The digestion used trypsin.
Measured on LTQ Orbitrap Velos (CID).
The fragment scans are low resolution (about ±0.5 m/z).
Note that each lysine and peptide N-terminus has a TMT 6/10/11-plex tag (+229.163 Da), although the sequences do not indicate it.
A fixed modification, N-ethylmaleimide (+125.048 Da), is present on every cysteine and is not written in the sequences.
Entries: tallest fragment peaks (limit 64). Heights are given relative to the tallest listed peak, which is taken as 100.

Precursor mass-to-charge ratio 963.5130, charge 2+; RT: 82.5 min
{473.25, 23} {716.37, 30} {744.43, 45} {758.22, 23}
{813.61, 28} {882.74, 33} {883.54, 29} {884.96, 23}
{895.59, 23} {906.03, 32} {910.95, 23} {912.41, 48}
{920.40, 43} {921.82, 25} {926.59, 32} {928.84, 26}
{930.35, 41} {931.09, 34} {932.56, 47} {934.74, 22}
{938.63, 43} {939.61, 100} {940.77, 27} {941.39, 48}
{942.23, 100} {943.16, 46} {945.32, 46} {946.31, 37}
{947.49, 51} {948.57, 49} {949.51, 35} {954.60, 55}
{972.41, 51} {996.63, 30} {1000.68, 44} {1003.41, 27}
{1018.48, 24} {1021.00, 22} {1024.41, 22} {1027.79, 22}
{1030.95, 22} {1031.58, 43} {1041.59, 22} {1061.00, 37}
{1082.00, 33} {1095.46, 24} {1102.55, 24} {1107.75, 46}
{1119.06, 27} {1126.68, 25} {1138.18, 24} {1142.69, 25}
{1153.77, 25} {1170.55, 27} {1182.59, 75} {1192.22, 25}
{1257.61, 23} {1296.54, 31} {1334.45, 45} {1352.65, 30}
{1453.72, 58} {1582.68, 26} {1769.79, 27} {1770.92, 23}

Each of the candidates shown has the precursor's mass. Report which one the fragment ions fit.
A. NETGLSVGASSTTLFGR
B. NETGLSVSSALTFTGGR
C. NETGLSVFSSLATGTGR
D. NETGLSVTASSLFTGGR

Answer: D, NETGLSVTASSLFTGGR. Per candidate, the matched b and y ions number 10 for A, 9 for B, 9 for C and 12 for D.

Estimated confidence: almost certain
Assigned peaks: 895.59 = y9, 996.63 = y10 +T, 1095.46 = y11 +V, 1182.59 = y12 +S, 1352.65 = y14 +GL, 1453.72 = y15 +T, 1582.68 = y16 +E, 473.25 = b2 +NE, 744.43 = b5 +TGL, 930.35 = b7 +SV, 1031.58 = b8 +T, 1102.55 = b9 +A, 912.41 = b7-H2O, 716.37 = a5, 954.60 = precursor-H2O^2